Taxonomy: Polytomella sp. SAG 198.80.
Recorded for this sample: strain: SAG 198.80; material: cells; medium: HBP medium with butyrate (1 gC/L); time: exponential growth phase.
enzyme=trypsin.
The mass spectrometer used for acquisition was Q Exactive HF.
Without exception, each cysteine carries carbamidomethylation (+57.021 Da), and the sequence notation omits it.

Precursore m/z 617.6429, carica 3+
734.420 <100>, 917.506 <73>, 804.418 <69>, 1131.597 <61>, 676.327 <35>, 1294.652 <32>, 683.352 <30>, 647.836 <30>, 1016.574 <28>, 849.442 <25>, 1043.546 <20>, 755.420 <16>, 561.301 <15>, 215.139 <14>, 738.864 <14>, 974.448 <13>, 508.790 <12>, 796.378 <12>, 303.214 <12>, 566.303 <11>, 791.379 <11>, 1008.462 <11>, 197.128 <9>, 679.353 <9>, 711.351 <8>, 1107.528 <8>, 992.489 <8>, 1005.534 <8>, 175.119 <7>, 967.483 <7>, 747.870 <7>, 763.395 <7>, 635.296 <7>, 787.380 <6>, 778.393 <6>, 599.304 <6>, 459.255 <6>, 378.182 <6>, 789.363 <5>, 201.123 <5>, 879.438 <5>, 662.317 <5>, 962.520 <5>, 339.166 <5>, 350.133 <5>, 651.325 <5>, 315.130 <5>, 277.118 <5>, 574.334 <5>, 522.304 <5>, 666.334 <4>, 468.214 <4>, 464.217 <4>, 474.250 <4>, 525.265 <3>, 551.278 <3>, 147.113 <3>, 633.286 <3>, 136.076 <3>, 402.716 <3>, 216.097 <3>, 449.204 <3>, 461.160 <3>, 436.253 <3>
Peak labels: 917.506: y7, 804.418: y6, 1131.597: y9, 676.327: y5, 1294.652: y10, 683.352: y11^2, 647.836: y10^2, 1016.574: y8, 561.301: y4, 215.139: a2, 738.864: y12-H2O^2, 508.790: y8^2, 796.378: y13-NH3^2, 303.214: y2, 566.303: y9^2, 175.119: y1, 747.870: y12^2, 459.255: y7^2, 339.166: b3-H2O, 350.133: int. AYD, 315.130: int. NEA, 468.214: b4-H2O, 136.076: immonium Y, 402.716: y6^2, 449.204: int. AYDV
Top hit: EINEAYDVLKDEEKR, probability 0.99
Modifications: none | Chemical formula: C79H127N21O30 | Calculated monoisotopic mass: 1849.9058 Da | Error: +0.6 ppm | Intensity explained: 57% | Cleavages seen: 11 of 14 | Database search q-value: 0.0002 | Source protein: Uncharacterized protein (PPAR00522_LOCUS21770, A0A7S0VLS2) | Protein positions: 77-91 | Measured neutral mass: 1849.907 Da